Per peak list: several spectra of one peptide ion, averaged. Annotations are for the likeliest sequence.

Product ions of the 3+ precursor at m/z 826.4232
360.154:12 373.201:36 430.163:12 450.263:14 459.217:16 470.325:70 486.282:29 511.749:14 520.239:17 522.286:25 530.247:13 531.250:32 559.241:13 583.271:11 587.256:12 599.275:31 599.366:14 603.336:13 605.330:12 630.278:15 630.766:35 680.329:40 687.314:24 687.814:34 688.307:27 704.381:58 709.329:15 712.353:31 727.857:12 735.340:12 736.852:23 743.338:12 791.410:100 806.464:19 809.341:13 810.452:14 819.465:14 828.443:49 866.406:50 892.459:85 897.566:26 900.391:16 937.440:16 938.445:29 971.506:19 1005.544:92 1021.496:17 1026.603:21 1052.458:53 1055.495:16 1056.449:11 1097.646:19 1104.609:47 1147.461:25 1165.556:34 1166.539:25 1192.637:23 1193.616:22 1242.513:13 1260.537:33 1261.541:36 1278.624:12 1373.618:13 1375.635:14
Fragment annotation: 603.34 = y5; 704.38 = y6; 791.41 = y7; 892.46 = y8; 1005.54 = y9; 1104.61 = y10; 599.28 = b7; 900.39 = b10; 1147.46 = b12; 1260.54 = b13; 1373.62 = b14; 1242.51 = b13-H2O; 1261.54 = b13 isotope
Candidates, best first:
* GGLGEQGDSVSC[Carbamidomethyl]LLVLTSTSLVER	90%
Formula: C103H177N29O39S
Calculated mass: 2476.2479 Da
Share of listed intensity explained: 33%
Backbone bonds with an ion: 10 of 23
Stretches of unproven order: G1-G7, D8-V10, S11-C12, S20-R24

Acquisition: Sample source (organism): Zea mays. Fragmentation used: CID.